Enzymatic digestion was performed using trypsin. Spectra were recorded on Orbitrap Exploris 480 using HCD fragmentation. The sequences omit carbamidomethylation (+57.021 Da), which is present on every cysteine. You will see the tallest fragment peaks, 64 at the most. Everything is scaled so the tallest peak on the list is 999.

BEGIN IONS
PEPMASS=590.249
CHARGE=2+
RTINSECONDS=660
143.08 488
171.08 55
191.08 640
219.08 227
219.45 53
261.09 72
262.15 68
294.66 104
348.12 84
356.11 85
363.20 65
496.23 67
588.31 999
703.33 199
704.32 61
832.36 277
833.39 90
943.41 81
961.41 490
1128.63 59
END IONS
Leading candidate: SMEEDPQTSR 99%
PTMs: none
Chemical formula: C45H74N14O21S
Theoretical neutral mass: 1178.4874 Da
Backbone bonds with an ion: 6 of 9
Organism: Homo sapiens
Peak annotations: [(191.08, "a2"), (219.08, "b2"), (261.09, "internal-ME"), (262.15, "y2"), (294.66, "y5^2"), (348.12, "b3"), (363.20, "y3"), (588.31, "y5"), (703.33, "y6"), (943.41, "y8-H2O"), (961.41, "y8")]